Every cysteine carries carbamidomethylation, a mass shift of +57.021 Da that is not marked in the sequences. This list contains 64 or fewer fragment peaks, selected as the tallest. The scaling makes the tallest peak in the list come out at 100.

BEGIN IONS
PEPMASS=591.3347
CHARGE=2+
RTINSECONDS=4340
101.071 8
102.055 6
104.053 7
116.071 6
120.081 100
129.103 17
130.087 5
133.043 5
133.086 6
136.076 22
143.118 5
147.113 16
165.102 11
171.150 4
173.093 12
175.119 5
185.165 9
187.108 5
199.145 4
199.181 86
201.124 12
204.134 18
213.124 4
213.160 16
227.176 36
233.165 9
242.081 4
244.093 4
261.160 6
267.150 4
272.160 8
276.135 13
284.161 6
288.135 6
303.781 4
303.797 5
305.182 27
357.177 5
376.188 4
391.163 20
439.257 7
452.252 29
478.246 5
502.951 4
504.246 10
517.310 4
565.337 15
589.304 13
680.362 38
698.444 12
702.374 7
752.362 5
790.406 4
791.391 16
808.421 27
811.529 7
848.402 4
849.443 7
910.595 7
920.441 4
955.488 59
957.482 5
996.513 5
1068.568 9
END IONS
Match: LLFQDIFTGK, confident
Mods: none
Theoretical neutral mass: 1180.6492 Da
Bond coverage: 9 of 9
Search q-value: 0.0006
Neutral mass: 1180.655 Da
Residues whose order the peaks leave open: none
Fragment annotation: y1 +K 147.113, y2 +G 204.134, y3 +T 305.182, y4 +F 452.252, y5 +I 565.337, y6 +D 680.362, y7 +Q 808.421, y8 +F 955.488, y8++ 478.246, y9 +L 1068.568, b2 +LL 227.176, y1-H2O 129.103, y1-NH3 130.087, y2-NH3 187.108, y7-H2O 790.406, y7-NH3 791.391, a2 199.181, internal LF-CO 233.165, internal QD 244.093, internal LF 261.160, internal FQ 276.135, internal QDI 357.177, internal DIF 376.188, internal FQD 391.163, internal LFQD 504.246, immonium Q 101.071, immonium F 120.081

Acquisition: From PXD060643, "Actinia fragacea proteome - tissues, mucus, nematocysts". Source species: Actinia fragacea. enzyme=trypsin. Run on Q Exactive HF, fragmented with HCD.